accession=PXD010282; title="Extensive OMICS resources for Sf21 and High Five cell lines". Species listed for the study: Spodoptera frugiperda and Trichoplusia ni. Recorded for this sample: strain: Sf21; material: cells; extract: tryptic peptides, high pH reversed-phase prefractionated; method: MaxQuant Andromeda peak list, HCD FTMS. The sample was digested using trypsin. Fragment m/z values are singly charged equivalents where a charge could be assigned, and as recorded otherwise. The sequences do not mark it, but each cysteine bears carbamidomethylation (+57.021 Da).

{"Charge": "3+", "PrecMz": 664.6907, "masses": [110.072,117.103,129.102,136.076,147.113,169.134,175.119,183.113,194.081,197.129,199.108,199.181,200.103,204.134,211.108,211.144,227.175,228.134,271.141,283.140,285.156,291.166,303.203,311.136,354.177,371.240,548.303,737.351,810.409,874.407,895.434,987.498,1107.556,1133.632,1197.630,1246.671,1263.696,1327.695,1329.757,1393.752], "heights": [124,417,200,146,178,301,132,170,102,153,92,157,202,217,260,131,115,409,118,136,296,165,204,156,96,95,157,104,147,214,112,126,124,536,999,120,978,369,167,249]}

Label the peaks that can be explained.
H immonium = 110.072; y1-H2O = 129.102; y1 = 147.113; int. GAA = 200.103; y2 = 204.134; b2-NH3 = 211.108; b2 = 228.134; int. GAAA = 271.141; b3 = 285.156; y3 = 303.203; y7 = 737.351; y8-CH4SO = 810.409; y8 = 874.407; y9 = 987.498; y11-CH4SO = 1133.632; y11 = 1197.630; y13-CH4SO = 1329.757; y13 = 1393.752

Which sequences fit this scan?
1. VQGAAATPVPLLHAM[Oxidation]TDVGK	99%

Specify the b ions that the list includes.
b2 and b3.

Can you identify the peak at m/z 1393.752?
The signal at m/z 1393.752 corresponds to y13, namely the last 13 residues (PVPLLHAMTDVGK), charge 1+.

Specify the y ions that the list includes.
y1, y2, y3, y7, y8, y9, y11 and y13.